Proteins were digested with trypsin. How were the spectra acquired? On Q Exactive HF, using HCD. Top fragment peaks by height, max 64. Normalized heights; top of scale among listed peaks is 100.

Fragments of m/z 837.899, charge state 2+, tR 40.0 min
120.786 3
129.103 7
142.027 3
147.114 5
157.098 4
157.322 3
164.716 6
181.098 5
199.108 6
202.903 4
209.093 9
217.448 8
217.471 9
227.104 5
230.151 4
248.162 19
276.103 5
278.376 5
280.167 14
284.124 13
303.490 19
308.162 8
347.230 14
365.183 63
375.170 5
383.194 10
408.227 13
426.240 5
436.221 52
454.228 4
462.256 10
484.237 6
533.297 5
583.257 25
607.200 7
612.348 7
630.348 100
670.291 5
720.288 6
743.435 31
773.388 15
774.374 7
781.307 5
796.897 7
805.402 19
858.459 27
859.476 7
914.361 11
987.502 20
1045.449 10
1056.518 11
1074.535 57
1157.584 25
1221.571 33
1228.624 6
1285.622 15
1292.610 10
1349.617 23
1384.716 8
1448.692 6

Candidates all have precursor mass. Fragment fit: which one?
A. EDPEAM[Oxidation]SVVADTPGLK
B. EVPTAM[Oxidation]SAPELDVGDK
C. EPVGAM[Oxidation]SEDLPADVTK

C
How many b and y ions match? 4 for A, 3 for B and 19 for C.

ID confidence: high, 99%
Interpreted peaks: 129.103 y(1)-H2O, 147.114 y(1), 157.098 int. VG, 199.108 a(2), 209.093 b(2)-H2O, 227.104 b(2), 230.151 y(2)-H2O, 248.162 y(2), 276.103 int. GAM[Oxidation], 284.124 int. PAD, 308.162 b(3)-H2O, 347.230 y(3), 365.183 b(4)-H2O, 375.170 int. VGAM[Oxidation], 383.194 b(4), 436.221 b(5)-H2O, 454.228 b(5), 462.256 y(4), 533.297 y(5), 583.257 b(6)-H2O, 630.348 y(6), 670.291 b(7)-H2O, 743.435 y(7), 773.388 y(15)++, 858.459 y(8), 914.361 b(9)-H2O, 987.502 y(9), 1045.449 b(10), 1056.518 y(10)-H2O, 1074.535 y(10), 1221.571 y(11), 1292.610 y(12), 1349.617 y(13), 1448.692 y(14)